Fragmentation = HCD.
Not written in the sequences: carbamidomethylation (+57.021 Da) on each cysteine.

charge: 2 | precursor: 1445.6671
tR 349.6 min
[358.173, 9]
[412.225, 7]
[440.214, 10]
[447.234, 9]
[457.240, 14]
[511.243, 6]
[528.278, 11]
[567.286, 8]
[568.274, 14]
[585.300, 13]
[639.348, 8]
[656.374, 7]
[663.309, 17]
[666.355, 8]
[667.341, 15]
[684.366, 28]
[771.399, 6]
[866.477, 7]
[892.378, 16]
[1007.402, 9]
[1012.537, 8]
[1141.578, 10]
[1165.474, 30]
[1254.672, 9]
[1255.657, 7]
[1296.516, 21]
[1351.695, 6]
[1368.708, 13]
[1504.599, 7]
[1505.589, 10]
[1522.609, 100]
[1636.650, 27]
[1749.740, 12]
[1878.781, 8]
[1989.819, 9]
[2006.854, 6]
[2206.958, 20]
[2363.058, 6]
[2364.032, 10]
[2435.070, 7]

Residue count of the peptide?
Residue count: 27.

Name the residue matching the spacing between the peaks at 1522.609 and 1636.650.
A residue mass of 114.043, that of asparagine (N), matches the observed gap of 114.041.

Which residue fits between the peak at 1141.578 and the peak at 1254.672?
Taking the difference yields 113.094, in agreement with leucine or isoleucine (L/I), residue mass 113.084.

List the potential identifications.
* SGVNVAGVSLQELNPEMGTDNDSENWK	0.99

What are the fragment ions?
b4 358.173, b5-NH3 440.214, y3 447.234, b5 457.240, b6 528.278, b7-H2O 567.286, b7-NH3 568.274, b7 585.300, a8 656.374, y5 663.309, b8-H2O 666.355, b8-NH3 667.341, b8 684.366, b9 771.399, b10-H2O 866.477, y7 892.378, y8 1007.402, b11 1012.537, b12 1141.578, y10 1165.474, b13 1254.672, y11 1296.516, b14-NH3 1351.695, b14 1368.708, y13-H2O 1504.599, y13-NH3 1505.589, y13 1522.609, y14 1636.650, y15 1749.740, y16 1878.781, y17-NH3 1989.819, y17 2006.854, y19 2206.958, y21 2363.058

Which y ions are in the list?
y3, y5, y7, y8, y10, y11, y13, y14, y15, y16, y17, y19 and y21.